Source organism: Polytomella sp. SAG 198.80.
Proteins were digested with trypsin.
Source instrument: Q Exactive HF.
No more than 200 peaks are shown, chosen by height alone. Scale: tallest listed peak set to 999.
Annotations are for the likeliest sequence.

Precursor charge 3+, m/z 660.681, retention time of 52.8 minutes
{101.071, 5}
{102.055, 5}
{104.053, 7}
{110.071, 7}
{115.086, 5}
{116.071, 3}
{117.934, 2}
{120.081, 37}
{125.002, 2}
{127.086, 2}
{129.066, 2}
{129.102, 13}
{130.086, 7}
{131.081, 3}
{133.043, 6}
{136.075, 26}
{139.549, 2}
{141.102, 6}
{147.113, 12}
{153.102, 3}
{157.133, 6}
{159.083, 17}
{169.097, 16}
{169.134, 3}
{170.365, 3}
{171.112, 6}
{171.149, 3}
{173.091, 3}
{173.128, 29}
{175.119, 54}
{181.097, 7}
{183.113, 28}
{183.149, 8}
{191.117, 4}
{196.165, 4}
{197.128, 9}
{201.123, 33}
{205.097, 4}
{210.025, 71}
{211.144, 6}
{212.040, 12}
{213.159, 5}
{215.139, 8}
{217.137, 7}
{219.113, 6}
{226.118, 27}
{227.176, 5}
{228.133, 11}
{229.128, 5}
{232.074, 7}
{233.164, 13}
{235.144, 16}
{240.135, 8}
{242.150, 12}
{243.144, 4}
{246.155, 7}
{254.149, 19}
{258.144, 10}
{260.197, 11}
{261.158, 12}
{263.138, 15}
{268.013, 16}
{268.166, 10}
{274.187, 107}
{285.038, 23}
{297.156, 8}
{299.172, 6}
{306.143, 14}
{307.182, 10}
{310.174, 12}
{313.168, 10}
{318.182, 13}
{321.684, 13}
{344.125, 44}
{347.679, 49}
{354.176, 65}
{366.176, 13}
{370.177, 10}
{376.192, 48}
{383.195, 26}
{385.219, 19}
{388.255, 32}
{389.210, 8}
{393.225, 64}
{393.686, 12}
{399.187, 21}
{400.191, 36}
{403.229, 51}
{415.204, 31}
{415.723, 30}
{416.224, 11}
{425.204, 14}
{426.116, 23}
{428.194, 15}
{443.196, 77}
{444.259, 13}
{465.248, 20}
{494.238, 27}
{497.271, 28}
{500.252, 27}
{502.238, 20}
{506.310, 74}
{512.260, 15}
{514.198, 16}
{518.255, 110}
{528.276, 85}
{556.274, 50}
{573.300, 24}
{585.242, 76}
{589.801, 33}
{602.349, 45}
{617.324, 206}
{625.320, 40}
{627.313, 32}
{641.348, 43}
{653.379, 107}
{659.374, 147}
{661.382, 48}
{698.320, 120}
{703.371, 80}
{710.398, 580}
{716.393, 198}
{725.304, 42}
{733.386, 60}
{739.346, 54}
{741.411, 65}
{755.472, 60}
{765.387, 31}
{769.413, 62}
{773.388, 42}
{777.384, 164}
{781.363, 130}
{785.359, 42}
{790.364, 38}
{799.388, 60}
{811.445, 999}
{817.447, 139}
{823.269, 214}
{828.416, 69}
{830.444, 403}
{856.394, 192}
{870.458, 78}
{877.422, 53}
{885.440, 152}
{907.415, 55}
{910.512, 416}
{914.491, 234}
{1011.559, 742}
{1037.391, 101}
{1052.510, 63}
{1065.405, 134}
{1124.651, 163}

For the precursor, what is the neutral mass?
Subtract 1.00728 from the m/z and multiply the result by 3: 1979.021 Da.

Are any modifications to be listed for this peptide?
Yes, specifically carbamidomethylation on C7.

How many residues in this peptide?
18 residues long.

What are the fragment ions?
y1 +R	175.12
y2 +A	246.16
y3 +F	393.23
y4 +I	506.31
y5 +F	653.38
y6 +G	710.40
y7 +T	811.45
y8 +V	910.51
y9 +T	1011.56
y10 +I	1124.65
b2 +IS	201.12
b5 +APQ	497.27
b7 +QC(+57.02)	785.36
b8 +A	856.39
y2-NH3	229.13
y3-NH3	376.19
y13-H2O++	733.39
b2-H2O	183.11
b3-H2O	254.15
b10-H2O	1052.51
a2	173.13
int(AP-CO)	141.10
int(AP)	169.10
int(FA-CO)	191.12
int(IT-H2O)	197.13
int(GF)	205.10
int(IT)	215.14
int(FA)	219.11
int(PQ)	226.12
int(C(+57.02)A)	232.07
int(FI-CO)	233.16
int(VTG-H2O)	240.14
int(VTG)	258.14
int(FI)	261.16
int(APQ)	297.16
int(TGF)	306.14
int(GFI)	318.18
int(PQQ)	354.18
int(GFIF)	465.25
int(PQQC(+57.02)A)	585.24
immonium Q	101.07
immonium F	120.08
immonium C(cam)	133.04

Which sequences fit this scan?
ISAPQQC(+57.02)AITVTGFIFAR
Chance of being right: 99%